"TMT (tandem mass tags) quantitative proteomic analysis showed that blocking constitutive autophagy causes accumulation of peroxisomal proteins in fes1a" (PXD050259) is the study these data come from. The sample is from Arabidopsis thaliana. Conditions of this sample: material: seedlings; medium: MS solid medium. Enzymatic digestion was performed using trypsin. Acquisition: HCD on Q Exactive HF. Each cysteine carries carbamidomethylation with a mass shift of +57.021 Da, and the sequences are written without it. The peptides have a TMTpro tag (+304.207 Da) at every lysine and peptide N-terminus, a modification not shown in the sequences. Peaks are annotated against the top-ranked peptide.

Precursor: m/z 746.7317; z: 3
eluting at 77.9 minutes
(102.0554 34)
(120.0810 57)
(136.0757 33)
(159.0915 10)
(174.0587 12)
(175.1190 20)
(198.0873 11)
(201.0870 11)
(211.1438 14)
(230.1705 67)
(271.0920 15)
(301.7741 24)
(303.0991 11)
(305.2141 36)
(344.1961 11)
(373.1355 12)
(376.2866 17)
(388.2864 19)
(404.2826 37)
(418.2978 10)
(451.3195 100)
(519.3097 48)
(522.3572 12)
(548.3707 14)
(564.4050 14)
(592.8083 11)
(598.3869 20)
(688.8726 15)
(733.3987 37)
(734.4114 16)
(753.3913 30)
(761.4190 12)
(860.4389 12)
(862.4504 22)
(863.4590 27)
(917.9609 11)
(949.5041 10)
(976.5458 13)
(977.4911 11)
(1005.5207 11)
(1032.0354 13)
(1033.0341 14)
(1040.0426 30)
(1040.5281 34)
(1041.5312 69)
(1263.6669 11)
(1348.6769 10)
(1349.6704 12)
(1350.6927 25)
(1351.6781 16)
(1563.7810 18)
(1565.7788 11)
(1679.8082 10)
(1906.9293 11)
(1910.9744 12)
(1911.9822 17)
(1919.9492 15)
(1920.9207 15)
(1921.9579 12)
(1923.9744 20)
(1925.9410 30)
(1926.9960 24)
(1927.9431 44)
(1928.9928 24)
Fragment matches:
y(1)	451.32
y(2)	598.39
y(5)	949.50
y(8)	1263.67
y(9)^2+	688.87
y(10)^2+	753.39
y(12)^2+	860.44
y(13)^2+	917.96
b(1)	404.28
b(2)	519.31
b(4)	733.40
b(5)	862.45
a(1)	376.29
immonium E	102.06
immonium F	120.08
tag ion	305.21
Best hit: VDVDELNTVAEEFK, carrying a sodium ion in place of a proton (+21.982 Da) at an undetermined site (high, 90%)
Protein match: Thioredoxin H3 (TRX3, Q42403) | Organism: Arabidopsis thaliana | Observed mass: 2237.173 Da